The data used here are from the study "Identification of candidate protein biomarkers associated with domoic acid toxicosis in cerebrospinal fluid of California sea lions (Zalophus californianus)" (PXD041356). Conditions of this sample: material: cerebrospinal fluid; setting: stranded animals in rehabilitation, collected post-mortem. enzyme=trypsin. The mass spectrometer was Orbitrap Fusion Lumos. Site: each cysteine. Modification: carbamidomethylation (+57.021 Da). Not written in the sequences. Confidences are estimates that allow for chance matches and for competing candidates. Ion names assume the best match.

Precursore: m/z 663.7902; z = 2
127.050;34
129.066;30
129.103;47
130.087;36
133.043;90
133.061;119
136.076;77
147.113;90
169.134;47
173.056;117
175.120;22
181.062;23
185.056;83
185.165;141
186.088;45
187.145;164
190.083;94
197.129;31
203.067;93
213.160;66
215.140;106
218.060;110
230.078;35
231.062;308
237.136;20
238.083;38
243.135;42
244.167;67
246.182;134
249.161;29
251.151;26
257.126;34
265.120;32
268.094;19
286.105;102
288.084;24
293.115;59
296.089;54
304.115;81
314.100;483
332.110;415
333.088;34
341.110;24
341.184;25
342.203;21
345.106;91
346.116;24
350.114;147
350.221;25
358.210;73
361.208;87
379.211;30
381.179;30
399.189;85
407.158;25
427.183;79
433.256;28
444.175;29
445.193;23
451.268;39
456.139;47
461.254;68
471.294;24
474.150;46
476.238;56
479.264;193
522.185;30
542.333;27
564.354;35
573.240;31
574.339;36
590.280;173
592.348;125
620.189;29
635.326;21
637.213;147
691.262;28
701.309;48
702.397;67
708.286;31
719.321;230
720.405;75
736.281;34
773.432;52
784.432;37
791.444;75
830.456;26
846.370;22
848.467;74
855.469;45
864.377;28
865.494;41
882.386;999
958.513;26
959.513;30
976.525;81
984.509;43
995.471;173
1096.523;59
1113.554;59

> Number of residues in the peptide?
Residues: 11.

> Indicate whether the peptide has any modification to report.
The answer is no.

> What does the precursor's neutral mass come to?
With 1.00728 as the proton mass, (m/z − 1.00728) × 2 = 1325.566 Da.

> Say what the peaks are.
129.103: y1-18 | 130.087: y1-17 | 136.076: immonium Y | 147.113: y1 | 187.145: int(TI-28) | 197.129: int(TI-18) | 203.067: a2 | 215.140: int(TI) | 230.078: int(ND) | 231.062: b2 | 246.182: y2 | 265.120: int(YE-28) | 293.115: int(YE) | 304.115: a3 | 314.100: b3-18 | 332.110: b3 | 345.106: int(NDD) | 361.208: y3 | 407.158: int(YEN) | 427.183: b4-18 | 444.175: int(NDDV) | 445.193: b4 | 474.150: int(ENDD) | 476.238: y4 | 522.185: int(YEND) | 590.280: y5 | 701.309: y6-18 | 719.321: y6 | 864.377: y7-18 | 882.386: y7 | 995.471: y8 | 1096.523: y9

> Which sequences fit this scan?
- DDTIYENDDVK (prob. 0.99)

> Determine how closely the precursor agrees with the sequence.
Theoretical m/z 663.7884; mass error +2.7 ppm.

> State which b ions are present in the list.
b2, b3 and b4.